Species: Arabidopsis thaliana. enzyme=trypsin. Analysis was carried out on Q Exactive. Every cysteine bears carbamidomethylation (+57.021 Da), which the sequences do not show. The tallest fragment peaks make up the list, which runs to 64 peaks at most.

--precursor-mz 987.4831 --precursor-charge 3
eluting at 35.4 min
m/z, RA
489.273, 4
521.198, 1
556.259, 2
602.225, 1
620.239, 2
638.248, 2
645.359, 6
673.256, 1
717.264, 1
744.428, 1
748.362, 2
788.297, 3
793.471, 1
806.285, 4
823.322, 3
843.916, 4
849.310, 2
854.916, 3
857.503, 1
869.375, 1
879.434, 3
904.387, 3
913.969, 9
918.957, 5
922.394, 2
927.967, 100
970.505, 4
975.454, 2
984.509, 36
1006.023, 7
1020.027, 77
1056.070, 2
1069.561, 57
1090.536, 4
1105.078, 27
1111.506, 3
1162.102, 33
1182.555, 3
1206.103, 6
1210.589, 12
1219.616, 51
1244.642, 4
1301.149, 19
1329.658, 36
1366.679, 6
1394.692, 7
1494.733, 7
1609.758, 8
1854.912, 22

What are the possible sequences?
GGSTGYDNAVALPAGGRGDEEELVK(+27.99)ENVK, probability 85%

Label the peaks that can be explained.
489.273	y4
620.239	b7-18
638.248	b7
645.359	y5
744.428	y6
823.322	b9
843.916	y15(2+)
879.434	y16(2+)
904.387	b10-18
918.957	y17-18(2+)
922.394	b10
927.967	y17(2+)
984.509	y18(2+)
1020.027	y19(2+)
1069.561	y20(2+)
1105.078	y21(2+)
1162.102	y22(2+)
1219.616	y23(2+)
1244.642	y10
1301.149	y24(2+)
1329.658	y25(2+)
1854.912	y17

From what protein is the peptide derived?
Oxygen-evolving enhancer protein 1-1, chloroplastic (PSBO1, P23321), residues 248 to 276.

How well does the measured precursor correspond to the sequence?
m/z (calc) = 987.4793; error = +3.9 ppm.

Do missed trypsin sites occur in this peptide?
The peptide has 1, after R17.

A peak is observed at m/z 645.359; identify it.
m/z 645.359 is labelled y5, which refers to the last 5 residues (KENVK), charge 1+.